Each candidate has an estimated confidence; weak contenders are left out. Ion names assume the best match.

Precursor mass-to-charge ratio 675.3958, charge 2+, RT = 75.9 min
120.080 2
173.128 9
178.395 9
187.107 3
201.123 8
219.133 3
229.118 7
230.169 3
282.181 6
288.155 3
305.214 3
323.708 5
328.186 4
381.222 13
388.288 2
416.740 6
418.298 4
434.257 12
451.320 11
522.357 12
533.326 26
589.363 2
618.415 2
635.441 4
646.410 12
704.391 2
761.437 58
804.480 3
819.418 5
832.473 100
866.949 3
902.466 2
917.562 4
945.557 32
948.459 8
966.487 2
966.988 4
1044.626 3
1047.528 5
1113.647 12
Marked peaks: b5 (832.473), b4 (761.437), b6 (945.557), b2 (533.326), b3 (646.410), b8-H2O (1113.647), b1 (434.257), y2-H2O (201.123), int ID (229.118), a6 (917.562), int VID (328.186), cleaved tag (305.214), a5 (804.480), y3-H2O (288.155), int VS (187.107), y2 (219.133), b7 (1044.626), a3 (618.415)
Peptide matches: {"(+304.21)-EVIDALVSLS": "99%"}
Modifications: a TMTpro tag on the N-terminus
Mass error: -0.3 ppm
Cleavages seen: 8 of 9
Source protein: Altered inheritance of mitochondria protein 46, mitochondrial (AIM46, P38885)
Residues: 301-310
Neutral mass: 1348.777 Da

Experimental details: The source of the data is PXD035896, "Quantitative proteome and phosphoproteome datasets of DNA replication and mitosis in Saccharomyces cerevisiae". Sample origin: Saccharomyces cerevisiae. The digesting enzyme was trypsin. Peptide fragmentation: HCD.